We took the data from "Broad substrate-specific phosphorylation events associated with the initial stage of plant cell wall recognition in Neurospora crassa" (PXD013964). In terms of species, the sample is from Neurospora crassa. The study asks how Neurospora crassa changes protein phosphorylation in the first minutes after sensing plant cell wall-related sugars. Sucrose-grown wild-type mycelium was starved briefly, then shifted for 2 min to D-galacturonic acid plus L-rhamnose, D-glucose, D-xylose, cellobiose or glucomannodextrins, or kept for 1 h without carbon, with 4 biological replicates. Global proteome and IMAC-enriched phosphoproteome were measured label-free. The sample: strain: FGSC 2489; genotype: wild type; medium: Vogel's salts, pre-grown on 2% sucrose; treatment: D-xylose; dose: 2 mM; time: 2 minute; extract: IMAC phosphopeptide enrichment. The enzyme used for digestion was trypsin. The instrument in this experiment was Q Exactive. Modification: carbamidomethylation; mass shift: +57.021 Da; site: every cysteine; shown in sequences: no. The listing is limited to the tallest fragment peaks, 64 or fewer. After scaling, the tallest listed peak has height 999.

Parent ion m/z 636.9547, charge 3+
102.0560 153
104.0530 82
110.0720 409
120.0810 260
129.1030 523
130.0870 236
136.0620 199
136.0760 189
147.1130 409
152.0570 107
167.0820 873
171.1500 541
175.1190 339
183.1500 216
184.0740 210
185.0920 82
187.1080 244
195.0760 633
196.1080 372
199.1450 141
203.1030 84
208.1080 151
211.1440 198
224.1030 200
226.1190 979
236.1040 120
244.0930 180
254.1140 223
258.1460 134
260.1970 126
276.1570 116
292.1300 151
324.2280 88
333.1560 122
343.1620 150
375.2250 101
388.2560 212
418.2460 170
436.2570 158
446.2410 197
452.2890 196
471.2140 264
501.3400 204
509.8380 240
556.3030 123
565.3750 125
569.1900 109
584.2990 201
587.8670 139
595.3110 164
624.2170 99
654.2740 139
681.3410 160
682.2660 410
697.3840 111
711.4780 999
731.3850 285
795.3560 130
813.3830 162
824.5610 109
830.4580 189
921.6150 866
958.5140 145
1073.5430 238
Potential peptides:
1. RMS(+79.97)NLLATESMGYVEK [90%]
Modified residues: phosphorylation on S3 | Chemical formula: C77H130N21O29PS2 | Error: -5.2 ppm | Cleavages seen: 8 of 15 | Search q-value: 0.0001 | Source protein: Sterol 3-beta-glucosyltransferase (apg-12, Q7S1I0) | Protein's organism: Neurospora crassa | Precursor neutral mass: 1907.842 Da | Residues the ladder does not order: R1-N4, A7-E9, S10-M11, G12-Y13
Peak annotations: 102.0560 immonium E | 104.0530 immonium M | 129.1030 y1-H2O | 130.0870 y1-NH3 | 136.0760 immonium Y | 147.1130 y1 | 258.1460 y2-H2O | 276.1570 y2 | 375.2250 y3 | 471.2140 b4-H3PO4 | 569.1900 b4 | 584.2990 b5-H3PO4 | 595.3110 y5 | 682.2660 b5 | 697.3840 b6-H3PO4 | 795.3560 b6 | 813.3830 y7